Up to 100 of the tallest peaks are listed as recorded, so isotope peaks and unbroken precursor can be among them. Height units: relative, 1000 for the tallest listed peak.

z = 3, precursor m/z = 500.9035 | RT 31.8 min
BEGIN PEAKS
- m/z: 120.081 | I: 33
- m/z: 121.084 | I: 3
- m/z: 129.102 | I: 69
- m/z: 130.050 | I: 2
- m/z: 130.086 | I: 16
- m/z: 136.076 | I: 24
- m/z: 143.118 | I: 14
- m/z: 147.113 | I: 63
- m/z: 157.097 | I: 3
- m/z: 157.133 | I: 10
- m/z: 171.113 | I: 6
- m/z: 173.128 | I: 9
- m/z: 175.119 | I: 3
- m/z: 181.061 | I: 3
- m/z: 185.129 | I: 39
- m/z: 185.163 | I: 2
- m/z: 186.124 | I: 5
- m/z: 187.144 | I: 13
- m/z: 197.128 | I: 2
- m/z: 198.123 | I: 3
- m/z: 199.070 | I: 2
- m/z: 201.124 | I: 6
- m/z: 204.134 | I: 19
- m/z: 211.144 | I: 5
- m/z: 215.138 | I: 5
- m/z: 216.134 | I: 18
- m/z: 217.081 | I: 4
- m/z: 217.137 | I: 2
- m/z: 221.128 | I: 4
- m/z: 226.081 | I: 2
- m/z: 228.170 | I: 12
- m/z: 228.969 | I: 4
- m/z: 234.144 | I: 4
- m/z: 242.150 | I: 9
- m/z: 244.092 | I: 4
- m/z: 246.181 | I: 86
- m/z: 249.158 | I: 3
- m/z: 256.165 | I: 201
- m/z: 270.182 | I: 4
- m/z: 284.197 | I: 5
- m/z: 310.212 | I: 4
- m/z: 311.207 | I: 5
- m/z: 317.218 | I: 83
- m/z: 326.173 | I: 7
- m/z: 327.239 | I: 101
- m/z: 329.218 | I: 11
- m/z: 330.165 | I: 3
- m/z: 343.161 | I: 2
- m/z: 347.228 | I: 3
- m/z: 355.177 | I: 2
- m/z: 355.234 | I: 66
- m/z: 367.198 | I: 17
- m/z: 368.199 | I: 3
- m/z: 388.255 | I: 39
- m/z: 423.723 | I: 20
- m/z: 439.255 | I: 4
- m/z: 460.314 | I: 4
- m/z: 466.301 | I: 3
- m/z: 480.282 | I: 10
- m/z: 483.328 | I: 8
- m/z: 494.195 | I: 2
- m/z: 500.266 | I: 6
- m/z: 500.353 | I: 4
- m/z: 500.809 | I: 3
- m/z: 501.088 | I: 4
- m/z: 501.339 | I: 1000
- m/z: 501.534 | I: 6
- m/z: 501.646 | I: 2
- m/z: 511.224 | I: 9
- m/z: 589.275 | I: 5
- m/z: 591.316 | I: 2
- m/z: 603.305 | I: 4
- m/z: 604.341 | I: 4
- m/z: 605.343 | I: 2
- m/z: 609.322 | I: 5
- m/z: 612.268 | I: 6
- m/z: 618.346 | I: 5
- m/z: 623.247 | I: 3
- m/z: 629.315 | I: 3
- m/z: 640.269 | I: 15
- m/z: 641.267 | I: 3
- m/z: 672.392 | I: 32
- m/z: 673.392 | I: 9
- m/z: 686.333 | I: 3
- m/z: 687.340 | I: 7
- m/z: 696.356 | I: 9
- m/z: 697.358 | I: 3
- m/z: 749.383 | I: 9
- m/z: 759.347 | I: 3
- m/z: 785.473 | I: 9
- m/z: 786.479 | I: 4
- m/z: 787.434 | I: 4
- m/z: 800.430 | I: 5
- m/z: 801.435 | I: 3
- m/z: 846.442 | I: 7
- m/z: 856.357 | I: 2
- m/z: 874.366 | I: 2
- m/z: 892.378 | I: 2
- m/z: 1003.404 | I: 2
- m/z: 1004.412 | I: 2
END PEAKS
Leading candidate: ENEREFSELYGK
Probability correct: 99%
Modifications: none; Elemental formula: C65H97N17O24; Calculated mass: 1499.6892 Da; Backbone bonds with an ion: 8 of 11; Measured neutral mass: 1499.689 Da
Peak assignments: 147.113 (y1), 204.134 (y2), 367.198 (y3), 480.282 (y4), 609.322 (y5), 696.356 (y6), 629.315 (y10²⁺), 686.333 (y11²⁺), 244.092 (b2), 892.378 (b7), 129.102 (y1-H2O), 130.086 (y1-NH3), 186.124 (y2-H2O), 591.316 (y5-H2O), 226.081 (b2-H2O), 640.269 (b5-H2O), 874.366 (b7-H2O), 1003.404 (b8-H2O), 120.081 (Imm-F), 136.076 (Imm-Y), 121.084 (Imm-F M+1), 368.199 (y3 M+1), 641.267 (b5-H2O M+1), 697.358 (y6 M+1), 1004.412 (b8-H2O M+1)

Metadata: Sample details: organism: Metallosphaera javensis and Candidatus Micrarchaeota ARM-1; material: whole cells; treatment: co-culture with symbiont ARM-1. Proteins were digested with trypsin. Which instrument and fragmentation? Orbitrap Exploris 480 and HCD.